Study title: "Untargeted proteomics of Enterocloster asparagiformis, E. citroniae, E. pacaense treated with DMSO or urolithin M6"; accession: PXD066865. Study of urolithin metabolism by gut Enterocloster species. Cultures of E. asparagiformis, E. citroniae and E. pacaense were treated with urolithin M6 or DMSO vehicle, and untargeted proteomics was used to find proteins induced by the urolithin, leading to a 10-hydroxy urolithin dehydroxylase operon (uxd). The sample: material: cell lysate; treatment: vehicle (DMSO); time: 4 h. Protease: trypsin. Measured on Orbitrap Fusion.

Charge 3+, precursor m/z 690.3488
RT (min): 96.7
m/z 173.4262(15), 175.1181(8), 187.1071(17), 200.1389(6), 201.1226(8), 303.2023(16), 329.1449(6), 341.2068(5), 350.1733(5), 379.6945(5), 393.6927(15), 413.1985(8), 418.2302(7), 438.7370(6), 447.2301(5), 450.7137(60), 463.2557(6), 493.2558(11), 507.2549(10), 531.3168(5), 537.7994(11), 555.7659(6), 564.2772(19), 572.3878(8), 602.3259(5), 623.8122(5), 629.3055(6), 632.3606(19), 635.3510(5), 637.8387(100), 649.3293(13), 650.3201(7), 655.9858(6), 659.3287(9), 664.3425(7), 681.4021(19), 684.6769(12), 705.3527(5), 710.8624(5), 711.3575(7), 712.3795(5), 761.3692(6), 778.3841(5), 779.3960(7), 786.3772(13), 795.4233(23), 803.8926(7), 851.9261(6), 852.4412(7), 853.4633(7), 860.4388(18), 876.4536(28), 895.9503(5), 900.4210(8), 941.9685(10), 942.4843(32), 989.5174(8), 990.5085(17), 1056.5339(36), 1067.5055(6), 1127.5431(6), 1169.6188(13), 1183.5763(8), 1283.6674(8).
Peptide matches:
- K[+58.0055]YIADHNINFYTIDGVK: 75%
- something else: 25%
Precursor neutral mass: 2068.025 Da
Fragment matches: 303.2023 [y3] | 350.1733 [b2] | 393.6927 [b6++] | 418.2302 [y4] | 450.7137 [b7++] | 463.2557 [b3] | 507.2549 [b8++] | 531.3168 [y5] | 555.7659 [b9-NH3++] | 564.2772 [b9++] | 632.3606 [y6] | 684.6769 [precursor-NH3+++] | 710.8624 [y12++] | 711.3575 [y12++ isotope] | 786.3772 [b6] | 795.4233 [y7] | 803.8926 [y14++] | 851.9261 [y15-NH3++] | 860.4388 [y15++] | 900.4210 [b7] | 941.9685 [y16++] | 942.4843 [y8] | 1056.5339 [y9] | 1127.5431 [b9] | 1169.6188 [y10] | 1283.6674 [y11]